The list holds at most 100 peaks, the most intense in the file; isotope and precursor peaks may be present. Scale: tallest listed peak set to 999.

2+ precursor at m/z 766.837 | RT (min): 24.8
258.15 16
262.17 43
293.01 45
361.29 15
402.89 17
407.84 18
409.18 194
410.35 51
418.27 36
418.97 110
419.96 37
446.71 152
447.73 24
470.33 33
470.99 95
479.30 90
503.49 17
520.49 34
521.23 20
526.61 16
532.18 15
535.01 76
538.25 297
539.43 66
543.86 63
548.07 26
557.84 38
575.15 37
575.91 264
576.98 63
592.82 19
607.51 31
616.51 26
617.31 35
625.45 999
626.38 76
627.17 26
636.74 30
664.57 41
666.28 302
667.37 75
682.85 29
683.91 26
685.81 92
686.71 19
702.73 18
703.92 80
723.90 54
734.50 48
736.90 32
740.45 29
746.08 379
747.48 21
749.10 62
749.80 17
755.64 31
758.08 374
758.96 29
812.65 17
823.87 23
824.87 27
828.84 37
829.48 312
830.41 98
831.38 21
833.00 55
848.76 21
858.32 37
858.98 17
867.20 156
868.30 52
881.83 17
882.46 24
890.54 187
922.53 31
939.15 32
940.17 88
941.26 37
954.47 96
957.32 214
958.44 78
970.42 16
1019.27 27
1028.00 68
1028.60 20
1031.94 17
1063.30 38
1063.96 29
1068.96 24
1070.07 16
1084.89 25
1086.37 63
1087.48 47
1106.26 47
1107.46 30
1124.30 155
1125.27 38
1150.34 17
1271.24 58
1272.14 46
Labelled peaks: y2 at 262.17, y3 at 409.18, y4 at 538.25, y5 at 666.28, y6 at 829.48, y7 at 957.32, y7++ at 479.30, y8 at 1086.37, y9++ at 625.45, b5 at 575.91, b7 at 867.20, b9 at 1124.30, b9-H2O at 1106.26, a4 at 418.97, a5 at 548.07, precursor-H2O++ at 758.08, y3 isotope at 410.35, y4 isotope at 539.43, b5 isotope at 576.98, y5 isotope at 667.37, y6 isotope at 830.41, b7 isotope at 868.30, y7 isotope at 958.44, y8 isotope at 1087.48, b9 isotope at 1125.27
Peptide candidates:
* (pyro)-QGDYEQYKEFSR [99%]
Molecular formula: C68H93N17O24
Share of listed intensity explained: 56%
Bond coverage: 8 of 11
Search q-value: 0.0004
Stretches of unproven order: Q1-D3, S11-R12

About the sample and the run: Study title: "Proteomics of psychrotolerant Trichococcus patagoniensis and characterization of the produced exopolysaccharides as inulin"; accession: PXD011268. Species: Trichococcus patagoniensis. Sample conditions: strain: DSM 18806T; material: cells; treatment: growth at 30 °C; extract: French press lysate, in-gel tryptic digest; fraction: gel slice a. The proteins were cleaved with trypsin. Mass spectrometer LTQ Orbitrap, fragmentation CID. Expect fragment mass errors of up to 0.5 m/z.